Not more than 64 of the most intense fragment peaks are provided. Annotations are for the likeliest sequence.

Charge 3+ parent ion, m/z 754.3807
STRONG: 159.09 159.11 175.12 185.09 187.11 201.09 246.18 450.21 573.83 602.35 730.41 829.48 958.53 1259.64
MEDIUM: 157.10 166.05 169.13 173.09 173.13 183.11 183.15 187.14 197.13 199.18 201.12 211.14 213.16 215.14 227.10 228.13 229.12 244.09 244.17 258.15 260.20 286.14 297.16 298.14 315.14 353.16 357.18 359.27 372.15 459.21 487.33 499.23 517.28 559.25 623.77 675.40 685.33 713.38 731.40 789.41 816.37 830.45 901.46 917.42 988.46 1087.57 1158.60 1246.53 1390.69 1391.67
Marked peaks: 159.11 is a2 | 187.11 is b2 | 730.41 is y6 | 246.18 is y2 | 159.09 is imm(W) | 829.48 is y7 | 958.53 is y8 | 1259.64 is y11 | 201.09 is int AE | 602.35 is y5 | 185.09 is int PS | 499.23 is int PSWQ | 685.33 is b6 | 1087.57 is y9 | 201.12 is int EV-CO | 1390.69 is y12 | 713.38 is y6-NH3 | 487.33 is y4 | 1158.60 is y10 | 173.09 is int TA | 816.37 is int PSWQK(+58.01)M | 228.13 is int VQ | 244.09 is int QD | 169.13 is int VP-CO | 197.13 is int VP | 157.10 is int PS-CO | 244.17 is y4^2 | 372.15 is int QDQ | 213.16 is int IV | 359.27 is y3 | 357.18 is int EVQ | 229.12 is int EV
Candidates: {"SVPSWQK(+58.01)MTAEEVQDQIVK": "moderate"}

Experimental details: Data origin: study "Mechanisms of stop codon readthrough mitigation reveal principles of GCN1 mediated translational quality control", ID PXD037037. The study covers Caenorhabditis elegans and Homo sapiens. Protein cleavage by trypsin. Tandem mass spectra were obtained on Q Exactive HF by means of HCD fragmentation.